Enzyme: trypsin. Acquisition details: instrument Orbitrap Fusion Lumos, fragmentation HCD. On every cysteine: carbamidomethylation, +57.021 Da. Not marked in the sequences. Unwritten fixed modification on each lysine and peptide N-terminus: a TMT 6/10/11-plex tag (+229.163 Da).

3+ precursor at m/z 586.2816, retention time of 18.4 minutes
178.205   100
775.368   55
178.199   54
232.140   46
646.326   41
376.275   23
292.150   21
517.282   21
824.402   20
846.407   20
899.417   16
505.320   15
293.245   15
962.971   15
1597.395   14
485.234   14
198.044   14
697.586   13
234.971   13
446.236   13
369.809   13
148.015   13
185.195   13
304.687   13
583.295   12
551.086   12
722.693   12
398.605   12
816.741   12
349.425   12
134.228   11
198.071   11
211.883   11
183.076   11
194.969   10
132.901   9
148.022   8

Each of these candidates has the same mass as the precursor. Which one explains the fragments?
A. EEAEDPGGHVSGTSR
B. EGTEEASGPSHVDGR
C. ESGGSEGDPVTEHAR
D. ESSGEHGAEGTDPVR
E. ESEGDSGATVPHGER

The peptide is EGTEEASGPSHVDGR (B). Matching the b and y ions to the spectrum gives 0 for A, 9 for B, 1 for C, 1 for D and 1 for E.

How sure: 99%
Annotation:
775.368,b5
232.140,y2
646.326,b4
292.150,y5(2+)
517.282,b3
824.402,y8
846.407,b6
446.236,y4
583.295,y5